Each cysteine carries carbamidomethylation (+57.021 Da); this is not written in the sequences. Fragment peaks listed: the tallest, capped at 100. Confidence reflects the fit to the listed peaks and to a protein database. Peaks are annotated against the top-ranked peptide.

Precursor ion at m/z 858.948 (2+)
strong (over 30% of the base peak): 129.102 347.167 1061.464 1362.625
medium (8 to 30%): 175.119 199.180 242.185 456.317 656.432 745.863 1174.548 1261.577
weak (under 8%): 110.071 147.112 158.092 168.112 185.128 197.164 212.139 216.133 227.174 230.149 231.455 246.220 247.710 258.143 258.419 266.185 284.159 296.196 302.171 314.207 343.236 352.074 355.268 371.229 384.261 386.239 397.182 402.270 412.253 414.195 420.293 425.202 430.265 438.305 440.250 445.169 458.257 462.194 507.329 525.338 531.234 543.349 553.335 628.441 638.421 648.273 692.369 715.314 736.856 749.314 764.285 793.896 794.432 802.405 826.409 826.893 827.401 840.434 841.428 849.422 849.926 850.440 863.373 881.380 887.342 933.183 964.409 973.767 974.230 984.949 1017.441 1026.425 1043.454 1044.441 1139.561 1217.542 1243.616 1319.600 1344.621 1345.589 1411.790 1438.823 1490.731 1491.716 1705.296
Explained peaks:
y1 +R: 175.119
y3 +GD: 347.167
y4 +D: 462.194
y5 +W: 648.273
y6 +T: 749.314
y8 +TN: 964.409
y9 +P: 1061.464
y9++: 531.234
y10 +L: 1174.548
y11 +S: 1261.577
y12 +T: 1362.625
y13 +K: 1490.731
y13++: 745.863
y14++ +L: 802.405
b2 +IL: 227.174
b3 +K: 355.268
b4 +T: 456.317
b5 +S: 543.349
b6 +L: 656.432
y1-NH3: 158.092
y4-NH3: 445.169
y9-H2O: 1043.454
y9-NH3: 1044.441
y12-H2O: 1344.621
y12-NH3: 1345.589
y13-H2O++: 736.856
y14-NH3++: 793.896
b4-H2O: 438.305
b5-H2O: 525.338
b6-H2O: 638.421
a2: 199.180
a6: 628.441
p-NH3++: 850.440
int. KT-H2O: 212.139
int. KT: 230.149
int. LK: 242.185
int. TSL-H2O: 284.159
int. TSL: 302.171
int. LKT: 343.236
int. PTNT: 414.195
int. LKTS: 430.265
Peptide call: ILKTSLPTNTWDGDR
Match confidence: very high, 99%
Modifications: none
Chemical formula: C75H121N21O25
Calculated monoisotopic mass: 1715.8842 Da
Share of listed intensity explained: 72%
Bonds covered: 12 of 14
Order not shown by the fragments: T8-N9, G13-D14

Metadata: Recorded for this sample: run type: standard. Method used for fragmentation: HCD. The peptides are synthetic standards.